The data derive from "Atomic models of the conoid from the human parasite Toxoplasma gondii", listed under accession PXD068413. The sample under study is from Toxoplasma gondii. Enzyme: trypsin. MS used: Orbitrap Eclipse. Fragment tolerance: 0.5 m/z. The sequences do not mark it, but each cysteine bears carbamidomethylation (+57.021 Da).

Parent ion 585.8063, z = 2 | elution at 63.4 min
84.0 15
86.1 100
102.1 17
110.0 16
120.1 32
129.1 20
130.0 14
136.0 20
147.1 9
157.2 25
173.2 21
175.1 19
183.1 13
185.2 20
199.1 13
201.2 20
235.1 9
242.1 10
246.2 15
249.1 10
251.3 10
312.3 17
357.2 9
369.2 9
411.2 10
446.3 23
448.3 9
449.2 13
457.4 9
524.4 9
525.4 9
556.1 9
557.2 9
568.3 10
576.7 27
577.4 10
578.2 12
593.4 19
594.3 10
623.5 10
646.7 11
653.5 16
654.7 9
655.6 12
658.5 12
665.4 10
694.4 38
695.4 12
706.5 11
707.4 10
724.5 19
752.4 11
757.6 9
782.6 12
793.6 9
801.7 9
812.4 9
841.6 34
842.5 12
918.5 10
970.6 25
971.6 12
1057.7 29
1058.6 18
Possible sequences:
  LSEFTFAEVK, 99%
Elemental formula: C55H83N11O17; Mass error: +1.0 ppm; Explained intensity: 39%; Backbone bonds with an ion: 8 of 9; From protein: protein-serine/threonine phosphatase (TGME49_270320, A0A125YZH2); Residues: 234-243; Residues whose order the peaks leave open: A7-E8
Marked peaks:
y1: 147.1
y2: 246.2
y4: 446.3
y5: 593.4
y6: 694.4
y7: 841.6
y8: 970.6
y9: 1057.7
b2: 201.2
y1-H2O: 129.1
y3-H2O: 357.2
b2-H2O: 183.1
b3-H2O: 312.3
a2: 173.2
a4: 449.2
imm(F): 120.1
y5 isotope: 594.3
y6 isotope: 695.4
y7 isotope: 842.5
y8 isotope: 971.6
y9 isotope: 1058.6